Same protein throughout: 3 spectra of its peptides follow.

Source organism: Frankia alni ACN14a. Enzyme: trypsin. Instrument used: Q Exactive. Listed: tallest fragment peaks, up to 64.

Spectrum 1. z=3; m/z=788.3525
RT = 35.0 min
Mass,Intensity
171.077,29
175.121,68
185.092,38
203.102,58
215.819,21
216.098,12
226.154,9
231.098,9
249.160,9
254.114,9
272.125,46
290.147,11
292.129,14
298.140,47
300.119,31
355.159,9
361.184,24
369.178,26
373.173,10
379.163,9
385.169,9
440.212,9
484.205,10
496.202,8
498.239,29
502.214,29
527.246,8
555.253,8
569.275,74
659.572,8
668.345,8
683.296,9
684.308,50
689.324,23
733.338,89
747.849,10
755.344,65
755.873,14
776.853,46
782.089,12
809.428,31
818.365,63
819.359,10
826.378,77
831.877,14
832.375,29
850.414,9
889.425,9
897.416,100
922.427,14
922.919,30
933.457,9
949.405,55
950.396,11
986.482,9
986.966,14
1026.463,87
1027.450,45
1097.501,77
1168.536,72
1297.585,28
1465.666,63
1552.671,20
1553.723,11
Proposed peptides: {"TTSTEYQSPAEAAEAAADAHADR": 0.99}
Peaks accounted for:
| m/z | ion |
|---|---|
| 175.121 | y1 |
| 290.147 | y2 |
| 361.184 | y3 |
| 498.239 | y4 |
| 569.275 | y5 |
| 684.308 | y6 |
| 755.344 | y7 |
| 826.378 | y8 |
| 897.416 | y9 |
| 1026.463 | y10 |
| 1097.501 | y11 |
| 1168.536 | y12 |
| 1297.585 | y13 |
| 1465.666 | y15 |
| 733.338 | y15^2+ |
| 776.853 | y16^2+ |
| 922.427 | y18^2+ |
| 203.102 | b2 |
| 683.296 | b6 |
| 440.212 | y9-18^2+ |
| 831.877 | y17-18^2+ |
| 832.375 | y17-17^2+ |
| 185.092 | b2-18 |
| 272.125 | b3-18 |
| 373.173 | b4-18 |
| 502.214 | b5-18 |
| 216.098 | int. QS |
| 231.098 | int. TE |
| 292.129 | int. YQ |
| 298.140 | int. PAE |
| 369.178 | int. PAEA |
| 379.163 | int. YQS |

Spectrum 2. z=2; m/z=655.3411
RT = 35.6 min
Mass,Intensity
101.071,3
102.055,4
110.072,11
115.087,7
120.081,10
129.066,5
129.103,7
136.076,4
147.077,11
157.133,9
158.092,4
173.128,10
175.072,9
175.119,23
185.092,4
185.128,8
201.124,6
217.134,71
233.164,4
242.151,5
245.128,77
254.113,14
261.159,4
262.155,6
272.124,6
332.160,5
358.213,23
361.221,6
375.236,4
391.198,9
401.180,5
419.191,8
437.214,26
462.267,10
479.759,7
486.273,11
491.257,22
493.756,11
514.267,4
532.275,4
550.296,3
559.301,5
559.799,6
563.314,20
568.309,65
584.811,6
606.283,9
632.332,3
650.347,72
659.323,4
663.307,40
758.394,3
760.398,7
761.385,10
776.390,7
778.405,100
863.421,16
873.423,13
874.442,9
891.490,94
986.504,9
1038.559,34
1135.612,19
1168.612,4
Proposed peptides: {"SSPFLQSTTSVR": 0.99}
Peaks accounted for:
| m/z | ion |
|---|---|
| 175.119 | y1 |
| 361.221 | y3 |
| 462.267 | y4 |
| 563.314 | y5 |
| 650.347 | y6 |
| 778.405 | y7 |
| 891.490 | y8 |
| 1038.559 | y9 |
| 1135.612 | y10 |
| 568.309 | y10^2+ |
| 175.072 | b2 |
| 272.124 | b3 |
| 419.191 | b4 |
| 532.275 | b5 |
| 158.092 | y1-17 |
| 632.332 | y6-18 |
| 760.398 | y7-18 |
| 761.385 | y7-17 |
| 559.301 | y10-18^2+ |
| 559.799 | y10-17^2+ |
| 254.113 | b3-18 |
| 401.180 | b4-18 |
| 514.267 | b5-18 |
| 147.077 | a2 |
| 391.198 | a4 |
| 185.092 | int. SP |
| 217.134 | int. PF-28 |
| 233.164 | int. FL-28 |
| 242.151 | int. LQ |
| 245.128 | int. PF |
| 261.159 | int. FL |
| 332.160 | int. SPF |
| 358.213 | int. PFL |
| 486.273 | int. PFLQ |
| 101.071 | immonium Q |
| 120.081 | immonium F |

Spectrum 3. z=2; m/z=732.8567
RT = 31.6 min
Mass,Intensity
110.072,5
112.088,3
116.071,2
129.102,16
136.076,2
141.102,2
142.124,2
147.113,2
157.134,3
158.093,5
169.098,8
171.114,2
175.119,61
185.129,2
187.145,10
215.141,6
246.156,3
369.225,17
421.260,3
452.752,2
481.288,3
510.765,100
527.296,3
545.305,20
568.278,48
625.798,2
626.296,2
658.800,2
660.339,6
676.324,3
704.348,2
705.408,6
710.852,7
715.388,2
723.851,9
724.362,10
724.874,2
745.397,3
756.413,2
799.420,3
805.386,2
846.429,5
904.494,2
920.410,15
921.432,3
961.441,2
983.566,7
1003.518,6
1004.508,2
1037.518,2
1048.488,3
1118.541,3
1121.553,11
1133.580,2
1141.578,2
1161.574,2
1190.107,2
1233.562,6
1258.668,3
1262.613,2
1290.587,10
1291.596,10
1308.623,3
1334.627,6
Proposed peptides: {"ITDDGFRDQLER": 0.99}
Peaks accounted for:
| m/z | ion |
|---|---|
| 175.119 | y1 |
| 545.305 | y4 |
| 660.339 | y5 |
| 510.765 | y8^2+ |
| 568.278 | y9^2+ |
| 625.798 | y10^2+ |
| 676.324 | y11^2+ |
| 215.141 | b2 |
| 805.386 | b7 |
| 920.410 | b8 |
| 1048.488 | b9 |
| 1161.574 | b10 |
| 1290.587 | b11 |
| 158.093 | y1-17 |
| 527.296 | y4-18 |
| 799.420 | y6-17 |
| 1118.541 | y9-17 |
| 1233.562 | y10-17 |
| 187.145 | a2 |
| 1262.613 | a11 |
| 723.851 | precursor-18^2+ |
| 112.088 | immonium R-17 |
| 626.296 | y10^2+ 13C |
| 1291.596 | b11 13C |

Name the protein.
carbonic anhydrase (FRAAL1222, Q0RRD7).

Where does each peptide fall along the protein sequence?
TTSTEYQSPAEAAEAAADAHADR (2-24), ITDDGFRDQLER (135-146), SSPFLQSTTSVR (175-186).

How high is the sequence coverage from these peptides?
They account for 47 of the protein's 202 residues (23%).